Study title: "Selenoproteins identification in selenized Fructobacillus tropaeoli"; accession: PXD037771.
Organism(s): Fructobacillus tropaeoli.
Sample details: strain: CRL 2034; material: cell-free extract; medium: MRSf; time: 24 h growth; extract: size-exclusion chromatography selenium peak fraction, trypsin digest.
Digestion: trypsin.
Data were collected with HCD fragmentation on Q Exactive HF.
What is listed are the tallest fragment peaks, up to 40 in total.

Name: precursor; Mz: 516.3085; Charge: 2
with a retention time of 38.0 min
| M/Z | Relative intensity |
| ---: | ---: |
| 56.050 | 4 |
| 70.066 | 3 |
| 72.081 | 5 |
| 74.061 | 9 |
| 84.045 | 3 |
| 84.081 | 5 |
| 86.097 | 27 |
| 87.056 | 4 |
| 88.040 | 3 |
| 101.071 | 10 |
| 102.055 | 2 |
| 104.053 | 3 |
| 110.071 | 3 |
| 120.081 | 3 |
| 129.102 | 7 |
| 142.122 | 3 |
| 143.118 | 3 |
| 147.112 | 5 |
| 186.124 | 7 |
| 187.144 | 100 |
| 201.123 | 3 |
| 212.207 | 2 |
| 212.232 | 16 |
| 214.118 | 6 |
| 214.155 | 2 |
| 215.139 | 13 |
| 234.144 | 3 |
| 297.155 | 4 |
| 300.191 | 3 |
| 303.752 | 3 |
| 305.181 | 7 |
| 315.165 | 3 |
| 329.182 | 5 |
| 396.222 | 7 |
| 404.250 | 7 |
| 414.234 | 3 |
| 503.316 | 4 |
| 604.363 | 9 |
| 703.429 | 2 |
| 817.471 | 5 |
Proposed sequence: TINVTVVASK (99%)
Mods: none; Formula: C45H82N12O15; Calculated mass: 1030.6023 Da; Precursor mass error: +0.2 ppm; Cleavages seen: 8 of 9; Protein: Contains 28 RHS repeats (RhsA) (R53137_KAKDMLNK_00832, A0ABM9MUM6); Residues: 955-964; Taxon: Fructobacillus tropaeoli; Residues whose order the peaks leave open: T1-I2
Peak identities: 187.144 is a2, 86.097 is L/I immonium, 215.139 is b2, 74.061 is a1, 604.363 is y6, 404.250 is y4, 305.181 is y3, 186.124 is int(NV-28), 129.102 is y1-18, 214.118 is int(NV), 72.081 is V immonium, 817.471 is y8, 329.182 is b3, 147.112 is y1, 84.081 is K-17 immonium, 297.155 is int(NVT-18), 87.056 is N immonium, 503.316 is y5, 414.234 is int(NVTV), 234.144 is y2, 201.123 is int(VT), 315.165 is int(NVT), 300.191 is int(VTV), 703.429 is y7